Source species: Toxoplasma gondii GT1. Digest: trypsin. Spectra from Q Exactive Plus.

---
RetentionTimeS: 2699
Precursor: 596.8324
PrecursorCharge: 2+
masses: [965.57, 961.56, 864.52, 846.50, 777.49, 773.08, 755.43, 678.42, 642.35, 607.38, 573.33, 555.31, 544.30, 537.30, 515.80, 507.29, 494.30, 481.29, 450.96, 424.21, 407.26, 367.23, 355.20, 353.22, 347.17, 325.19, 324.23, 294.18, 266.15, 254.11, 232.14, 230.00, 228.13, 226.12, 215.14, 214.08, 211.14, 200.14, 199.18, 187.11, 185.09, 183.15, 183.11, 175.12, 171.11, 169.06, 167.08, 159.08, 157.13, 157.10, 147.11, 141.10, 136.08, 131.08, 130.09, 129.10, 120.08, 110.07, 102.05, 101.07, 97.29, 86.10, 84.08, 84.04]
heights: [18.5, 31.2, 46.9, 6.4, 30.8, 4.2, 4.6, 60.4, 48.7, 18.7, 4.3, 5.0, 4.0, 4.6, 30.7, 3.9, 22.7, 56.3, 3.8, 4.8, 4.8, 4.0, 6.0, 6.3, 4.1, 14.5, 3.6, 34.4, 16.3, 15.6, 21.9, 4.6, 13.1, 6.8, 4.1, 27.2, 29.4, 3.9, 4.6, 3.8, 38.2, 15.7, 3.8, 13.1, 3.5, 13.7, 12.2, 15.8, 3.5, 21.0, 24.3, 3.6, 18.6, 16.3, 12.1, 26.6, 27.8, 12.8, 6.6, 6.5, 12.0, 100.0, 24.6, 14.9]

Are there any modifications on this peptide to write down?
Nope.

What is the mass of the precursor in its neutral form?
First m/z − 1.00728, then × 2: 1191.650 Da.

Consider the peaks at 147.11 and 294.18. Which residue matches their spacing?
Gap of 147.07 observed, consistent with residue mass 147.07 for phenylalanine (F).

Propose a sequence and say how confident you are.
GSSPSVALSIFK - secure

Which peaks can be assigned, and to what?
ion	m/z
L/I immonium	86.10
y6	678.42
y9(2+)	481.29
y8	864.52
internal SP	185.09
y2	294.18
y9	961.56
y7	777.49
y10-H2O(2+)	515.80
F immonium	120.08
b3-H2O	214.08
y1-H2O	129.10
K-NH3 immonium	84.08
y1	147.11
y4	494.30
internal SP-CO	157.10
y5	607.38
internal SP-H2O	167.08
y1-NH3	130.09
y8-H2O	846.50
internal PSVA	355.20
y3	407.26
internal SV	187.11

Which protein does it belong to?
Strictosidine synthase subfamily protein (TGGT1_289580, S7UPV6), residues 328 to 339.